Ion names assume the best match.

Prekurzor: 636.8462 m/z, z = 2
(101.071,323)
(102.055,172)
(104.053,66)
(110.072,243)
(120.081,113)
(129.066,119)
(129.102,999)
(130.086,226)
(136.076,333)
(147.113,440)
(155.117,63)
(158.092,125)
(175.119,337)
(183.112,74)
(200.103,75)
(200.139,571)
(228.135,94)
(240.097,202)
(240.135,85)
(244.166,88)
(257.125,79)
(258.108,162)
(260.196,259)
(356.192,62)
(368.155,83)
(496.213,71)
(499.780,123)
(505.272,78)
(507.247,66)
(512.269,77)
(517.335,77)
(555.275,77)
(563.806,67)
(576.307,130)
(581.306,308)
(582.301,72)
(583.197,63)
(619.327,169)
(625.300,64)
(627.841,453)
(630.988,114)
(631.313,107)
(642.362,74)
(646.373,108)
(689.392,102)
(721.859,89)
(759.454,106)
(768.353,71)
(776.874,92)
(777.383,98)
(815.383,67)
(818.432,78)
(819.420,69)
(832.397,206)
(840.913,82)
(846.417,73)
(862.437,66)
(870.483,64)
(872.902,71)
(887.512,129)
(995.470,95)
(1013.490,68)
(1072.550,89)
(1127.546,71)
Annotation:
| m/z | ion |
|---|---|
| 147.113 | y1 +K |
| 260.196 | y2 +I |
| 517.335 | y4 +KE |
| 646.373 | y5 +E |
| 759.454 | y6 +I |
| 887.512 | y7 +Q |
| 258.108 | b2 +EQ |
| 1013.490 | b8 |
| 507.247 | b8^2 |
| 129.102 | y1-H2O |
| 130.086 | y1-NH3 |
| 870.483 | y7-NH3 |
| 499.780 | y8-NH3^2 |
| 563.806 | y9-NH3^2 |
| 240.097 | b2-H2O |
| 368.155 | b3-H2O |
| 496.213 | b4-H2O |
| 995.470 | b8-H2O |
| 555.275 | b9-NH3^2 |
| 102.055 | a1 |
| 627.841 | precursor-H2O^2 |
| 101.071 | Imm-Q |
Hits:
1. EQQQIEKEIK [99%]
Mods: none; Monoisotopic mass: 1271.6721 Da; Matched intensity: 46%

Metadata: The study's record names Homo sapiens and Mus musculus. Cleaved with trypsin. The instrument in this experiment was Q Exactive.